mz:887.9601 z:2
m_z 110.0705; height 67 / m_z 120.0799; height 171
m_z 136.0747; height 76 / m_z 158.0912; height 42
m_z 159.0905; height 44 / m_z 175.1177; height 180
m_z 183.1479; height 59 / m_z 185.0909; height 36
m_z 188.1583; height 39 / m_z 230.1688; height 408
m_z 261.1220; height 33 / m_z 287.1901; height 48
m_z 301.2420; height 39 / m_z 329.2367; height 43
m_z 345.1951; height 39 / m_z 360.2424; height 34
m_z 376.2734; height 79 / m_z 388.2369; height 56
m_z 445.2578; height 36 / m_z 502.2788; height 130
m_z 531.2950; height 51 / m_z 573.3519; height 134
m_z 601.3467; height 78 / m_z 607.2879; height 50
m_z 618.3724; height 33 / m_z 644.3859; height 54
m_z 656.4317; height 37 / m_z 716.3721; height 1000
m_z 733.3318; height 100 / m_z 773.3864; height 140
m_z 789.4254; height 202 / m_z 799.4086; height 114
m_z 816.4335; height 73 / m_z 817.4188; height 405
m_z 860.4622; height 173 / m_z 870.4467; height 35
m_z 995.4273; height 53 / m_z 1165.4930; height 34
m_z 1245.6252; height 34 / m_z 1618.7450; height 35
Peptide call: [TMT6plex]-VSDLTEGVPYYFR (confidence 90%)
Elemental formula: C80[13C]4H124N17[15N]O24
Precursor error: -4.7 ppm
Matched intensity: 24%
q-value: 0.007
Order taken from the database: S2-D3, T5-F12
Fragment ions: 120.0799 F immonium; 136.0747 Y immonium; 158.0912 y1-NH3; 175.1177 y1; 230.1688 tag ion; 301.2420 a1; 329.2367 b1; 531.2950 b3; 644.3859 b4

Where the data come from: Proteins were subjected to digestion with trypsin. Fragmented by HCD.